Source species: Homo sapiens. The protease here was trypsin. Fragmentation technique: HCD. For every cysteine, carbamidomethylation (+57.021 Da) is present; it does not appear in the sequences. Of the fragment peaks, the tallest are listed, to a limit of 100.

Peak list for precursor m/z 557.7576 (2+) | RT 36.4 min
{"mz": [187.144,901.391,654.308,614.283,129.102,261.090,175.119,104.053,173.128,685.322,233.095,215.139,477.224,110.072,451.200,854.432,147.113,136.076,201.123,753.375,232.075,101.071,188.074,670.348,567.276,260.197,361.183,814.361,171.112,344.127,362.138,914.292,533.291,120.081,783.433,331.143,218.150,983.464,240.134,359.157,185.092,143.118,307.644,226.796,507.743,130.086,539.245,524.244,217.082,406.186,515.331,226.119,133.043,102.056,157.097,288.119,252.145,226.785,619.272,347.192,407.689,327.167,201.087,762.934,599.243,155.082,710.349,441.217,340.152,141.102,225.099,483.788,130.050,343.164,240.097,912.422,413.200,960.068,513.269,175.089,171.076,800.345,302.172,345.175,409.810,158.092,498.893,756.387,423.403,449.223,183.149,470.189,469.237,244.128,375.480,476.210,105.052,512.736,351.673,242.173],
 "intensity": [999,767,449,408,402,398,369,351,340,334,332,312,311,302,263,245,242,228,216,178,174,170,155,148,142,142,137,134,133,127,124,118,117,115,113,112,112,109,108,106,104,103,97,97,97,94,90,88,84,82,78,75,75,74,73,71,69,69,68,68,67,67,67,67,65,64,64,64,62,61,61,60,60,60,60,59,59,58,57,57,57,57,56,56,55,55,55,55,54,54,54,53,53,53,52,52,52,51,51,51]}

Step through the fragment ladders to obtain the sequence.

The precursor appears at m/z 557.7576 with charge 2+; its neutral mass is 1113.501 Da.

The y ions, taken from the C-terminus, build up from water plus a proton (19.018):
y1 147.113: +128.095 = K
y2 218.150: +71.037 = A
y3 347.192: +129.042 = E
y5 567.276: +220.084 = a gap that could be G + Y
y6 654.308: +87.032 = S
y7 753.375: +99.067 = V
y8 854.432: +101.057 = T
y9 983.464: +129.032 = E
Delta mass, final y ion to intact peptide (MH+): 131.04 = M

Here is the b series, read from the N-terminus and starting from a proton (1.007):
b2 261.090: +260.083 = a gap that could be E + M
b3 362.138: +101.048 = T

Result: METVS(220.084 Da)EAK, incomplete where a mass is shown.

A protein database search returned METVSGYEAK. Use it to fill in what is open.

- GY: calculated 220.085, observed 220.084
The whole peptide comes to 1113.501 Da, against 1113.501 measured.

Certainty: almost certain
Annotated peaks:
y_1	147.113
y_2	218.150
y_3	347.192
y_5	567.276
y_6	654.308
y_7	753.375
y_8	854.432
y_9	983.464
b_2	261.090
b_3	362.138
y_1-H2O	129.102
y_1-NH3	130.086
y_2-NH3	201.123
b_3-H2O	344.127
a_2	233.095
int. VSG-H2O	226.119
int. VSG	244.128
int. TVSG	345.175
Imm-E	102.056
Imm-M	104.053
Imm-Y	136.076
Further peaks fit a co-eluting peptide: ACVIHGTDLK/2 at m/z 557.29, with b_2 232.075, y_2 260.197, b_3 331.143, y_5 533.291, y_6 670.348, y_7 783.433